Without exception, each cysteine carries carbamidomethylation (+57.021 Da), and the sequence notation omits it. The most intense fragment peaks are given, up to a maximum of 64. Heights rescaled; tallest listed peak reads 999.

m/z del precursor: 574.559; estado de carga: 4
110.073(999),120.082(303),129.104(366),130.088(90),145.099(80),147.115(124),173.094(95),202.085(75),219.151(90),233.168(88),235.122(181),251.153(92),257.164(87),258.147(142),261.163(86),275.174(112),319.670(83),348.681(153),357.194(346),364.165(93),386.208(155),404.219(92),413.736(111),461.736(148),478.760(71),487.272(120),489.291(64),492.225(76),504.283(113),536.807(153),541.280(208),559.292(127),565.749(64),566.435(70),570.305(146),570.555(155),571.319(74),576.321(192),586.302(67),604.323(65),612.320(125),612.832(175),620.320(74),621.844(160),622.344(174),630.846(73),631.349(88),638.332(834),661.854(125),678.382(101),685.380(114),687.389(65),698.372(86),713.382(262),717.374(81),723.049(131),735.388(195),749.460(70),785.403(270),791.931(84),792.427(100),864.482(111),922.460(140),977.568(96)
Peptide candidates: {"KSNFVHLFVSTLHFPHEQK": 0.99}
Modifications: none
Chemical formula: C108H159N29O27
Theoretical neutral mass: 2294.1960 Da
Matched intensity: 86%
Cleavages seen: 14 of 18
Species: Homo sapiens
Measured neutral mass: 2294.207 Da
Assignments: imm. H 110.07; imm. F 120.08; y1-H2O 129.10; y1-NH3 130.09; y1 147.12; internal SN 202.09; internal LF-CO 233.17; internal PH 235.12; internal HL 251.15; y2-H2O 257.16; y2-NH3 258.15; internal LF 261.16; y2 275.17; y5++ 319.67; b6-NH3++ 348.68; b6++ 357.19; internal PHE 364.17; y3-H2O 386.21; y3 404.22; b7++ 413.74; y7++ 461.74; b8-NH3++ 478.76; b8++ 487.27; internal PHEQ 492.23; b13+++ 504.28; b9++ 536.81; y4 541.28; b5-NH3 559.29; parent-NH3++++ 570.31; parent-NH3++++ isotope 570.56; b10-H2O++ 571.32; b5 576.32; y10++ 612.32; y5-H2O 620.32; b11-H2O++ 621.84; b11-H2O++ isotope 622.34; b11++ 630.85; b16+++ 631.35; y5 638.33; y11++ 661.85; b12-H2O++ 678.38; b12++ 687.39; b6 713.38; y18+++ 723.05; y12++ 735.39; y6 785.40; y13++ 791.93; y13++ isotope 792.43; y7 922.46

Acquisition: The sample is from Homo sapiens. Fragmentation | HCD.